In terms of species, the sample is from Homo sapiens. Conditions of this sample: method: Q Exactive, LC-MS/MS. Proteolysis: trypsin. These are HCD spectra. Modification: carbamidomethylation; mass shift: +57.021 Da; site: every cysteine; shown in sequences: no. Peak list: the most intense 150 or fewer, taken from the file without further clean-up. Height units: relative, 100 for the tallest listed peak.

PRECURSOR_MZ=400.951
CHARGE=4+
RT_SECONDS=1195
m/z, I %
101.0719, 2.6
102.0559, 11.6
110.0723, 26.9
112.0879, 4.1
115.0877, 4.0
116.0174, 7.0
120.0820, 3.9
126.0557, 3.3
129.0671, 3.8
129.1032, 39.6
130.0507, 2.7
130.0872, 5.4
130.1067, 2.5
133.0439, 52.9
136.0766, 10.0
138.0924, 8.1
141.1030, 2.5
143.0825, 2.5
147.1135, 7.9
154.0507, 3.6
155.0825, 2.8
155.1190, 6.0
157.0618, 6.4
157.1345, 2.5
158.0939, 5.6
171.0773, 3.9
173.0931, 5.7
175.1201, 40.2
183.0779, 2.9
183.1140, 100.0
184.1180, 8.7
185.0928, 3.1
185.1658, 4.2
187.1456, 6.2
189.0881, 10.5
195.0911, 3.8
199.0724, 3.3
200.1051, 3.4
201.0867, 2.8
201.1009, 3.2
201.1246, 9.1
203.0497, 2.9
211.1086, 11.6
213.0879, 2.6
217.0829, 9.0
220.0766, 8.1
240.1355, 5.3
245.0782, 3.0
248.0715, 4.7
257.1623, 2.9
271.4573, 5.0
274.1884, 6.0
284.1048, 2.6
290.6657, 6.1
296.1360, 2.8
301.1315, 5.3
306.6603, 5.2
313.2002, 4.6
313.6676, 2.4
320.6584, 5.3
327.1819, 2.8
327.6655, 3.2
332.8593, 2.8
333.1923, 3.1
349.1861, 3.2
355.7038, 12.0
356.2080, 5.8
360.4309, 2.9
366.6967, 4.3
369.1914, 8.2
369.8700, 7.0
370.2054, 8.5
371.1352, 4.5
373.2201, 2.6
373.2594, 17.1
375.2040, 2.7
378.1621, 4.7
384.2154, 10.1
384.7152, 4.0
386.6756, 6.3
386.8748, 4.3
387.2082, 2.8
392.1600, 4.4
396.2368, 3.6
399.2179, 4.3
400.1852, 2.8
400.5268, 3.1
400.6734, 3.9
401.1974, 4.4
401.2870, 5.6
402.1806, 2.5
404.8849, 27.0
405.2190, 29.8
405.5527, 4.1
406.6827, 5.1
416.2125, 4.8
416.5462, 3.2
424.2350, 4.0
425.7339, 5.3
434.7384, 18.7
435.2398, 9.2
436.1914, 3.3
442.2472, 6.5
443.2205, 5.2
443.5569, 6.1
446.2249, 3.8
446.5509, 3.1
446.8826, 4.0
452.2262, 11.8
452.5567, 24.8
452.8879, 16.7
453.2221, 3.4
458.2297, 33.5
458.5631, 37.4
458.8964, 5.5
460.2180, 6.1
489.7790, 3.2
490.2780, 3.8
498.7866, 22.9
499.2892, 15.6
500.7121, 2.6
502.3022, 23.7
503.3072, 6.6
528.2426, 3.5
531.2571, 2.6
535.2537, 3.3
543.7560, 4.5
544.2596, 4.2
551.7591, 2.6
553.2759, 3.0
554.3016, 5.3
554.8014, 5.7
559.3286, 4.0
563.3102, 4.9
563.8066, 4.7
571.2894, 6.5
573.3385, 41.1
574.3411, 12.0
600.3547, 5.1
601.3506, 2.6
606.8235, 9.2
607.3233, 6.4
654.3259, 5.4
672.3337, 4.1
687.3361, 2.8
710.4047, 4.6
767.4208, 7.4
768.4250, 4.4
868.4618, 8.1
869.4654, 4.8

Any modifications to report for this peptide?
Negative.

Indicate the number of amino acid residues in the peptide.
14 residues in total.

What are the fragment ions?
mz,ion
133.0439,imm(C(cam))
573.3385,y5
175.1201,y1
458.5631,y12^3 M+1
458.2297,y12^3
405.2190,y11^3 M+1
404.8849,y11^3
110.0723,imm(H)
502.3022,y4
498.7866,y9^2
434.7384,y8^2
373.2594,y3
499.2892,y9^2 M+1
355.7038,y6^2
574.3411,y5 M+1
102.0559,a1
211.1086,b2-H2O
384.2154,y7^2
435.2398,y8^2 M+1
606.8235,y11^2
201.1246,a2
868.4618,y8
767.4208,y7
503.3072,y4 M+1
607.3233,y11^2 M+1
274.1884,y2
356.2080,y6^2 M+1
554.8014,y10-H2O^2 M+1
158.0939,y1-NH3
458.8964,y12^3 M+2
425.7339,y8-H2O^2
554.3016,y10-H2O^2
563.3102,y10^2
869.4654,y8 M+1
563.8066,y10^2 M+1
710.4047,y6
768.4250,y7 M+1
405.5527,y11^3 M+2
112.0879,imm(R-NH3)
424.2350,internal KTGH
384.7152,y7^2 M+1
446.2249,internal SEKT
490.2780,y9-NH3^2
489.7790,y9-H2O^2
333.1923,y9^3 M+1
257.1623,y2-NH3
332.8593,y9^3
296.1360,internal TGH

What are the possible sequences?
EVCSEKTGHAEVVR
Match probability: 0.99
Other possibilities: -